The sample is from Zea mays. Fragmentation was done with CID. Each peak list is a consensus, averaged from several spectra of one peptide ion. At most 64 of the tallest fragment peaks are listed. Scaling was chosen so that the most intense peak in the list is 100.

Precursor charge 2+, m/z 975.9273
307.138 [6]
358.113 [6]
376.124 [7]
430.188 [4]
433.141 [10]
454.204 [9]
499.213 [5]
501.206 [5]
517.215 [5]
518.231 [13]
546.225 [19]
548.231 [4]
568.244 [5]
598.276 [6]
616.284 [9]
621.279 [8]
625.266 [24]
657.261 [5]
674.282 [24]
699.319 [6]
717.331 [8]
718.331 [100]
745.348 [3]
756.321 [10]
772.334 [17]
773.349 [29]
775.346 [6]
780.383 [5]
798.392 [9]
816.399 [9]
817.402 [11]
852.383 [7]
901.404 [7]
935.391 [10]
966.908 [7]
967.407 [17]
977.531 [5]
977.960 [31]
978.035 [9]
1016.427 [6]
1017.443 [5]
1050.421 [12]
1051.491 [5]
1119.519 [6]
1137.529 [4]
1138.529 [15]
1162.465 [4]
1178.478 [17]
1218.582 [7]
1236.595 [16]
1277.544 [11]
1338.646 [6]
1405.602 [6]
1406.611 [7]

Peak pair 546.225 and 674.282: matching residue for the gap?
The spacing of 128.057 matches glutamine (Q), whose residue mass is 128.059.

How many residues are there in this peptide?
A total of 16 residues.

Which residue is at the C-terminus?
Lysine (K)

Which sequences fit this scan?
C[+57.0215]SQGLQVQDYFGNFC[+57.0215]K
Certainty: 99%

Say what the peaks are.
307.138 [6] y(2)
358.113 [6] b(3)-H2O
376.124 [7] b(3)
430.188 [4] ?
433.141 [10] b(4)
454.204 [9] y(3)
499.213 [5] ?
501.206 [5] ?
517.215 [5] ?
518.231 [13] a(5)
546.225 [19] b(5)
548.231 [4] ?
568.244 [5] y(4)
598.276 [6] ?
616.284 [9] ?
621.279 [8] ?
625.266 [24] y(5)
657.261 [5] b(6)-NH3
674.282 [24] b(6)
699.319 [6] ?
717.331 [8] ?
718.331 [100] ?
745.348 [3] a(7)
756.321 [10] b(7)-NH3
772.334 [17] y(6)
773.349 [29] b(7)
775.346 [6] ?
780.383 [5] ?
798.392 [9] ?
816.399 [9] ?
817.402 [11] ?
852.383 [7] y(14)++
901.404 [7] b(8)
935.391 [10] y(7)
966.908 [7] precursor-H2O++
967.407 [17] precursor-NH3++
977.531 [5] ?
977.960 [31] ?
978.035 [9] ?
1016.427 [6] b(9)
1017.443 [5] b(9) isotope
1050.421 [12] y(8)
1051.491 [5] ?
1119.519 [6] ?
1137.529 [4] ?
1138.529 [15] ?
1162.465 [4] b(10)-NH3
1178.478 [17] y(9)
1218.582 [7] ?
1236.595 [16] ?
1277.544 [11] y(10)
1338.646 [6] ?
1405.602 [6] y(11)
1406.611 [7] y(11) isotope

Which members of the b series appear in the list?
b3, b4, b5, b6, b7, b8 and b9.

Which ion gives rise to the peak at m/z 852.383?
m/z 852.383 is y(14)++: the last 14 residues (QGLQVQDYFGNFCK), charge 2+.

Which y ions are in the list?
y2, y3, y4, y5, y6, y7, y8, y9, y10, y11 and y14.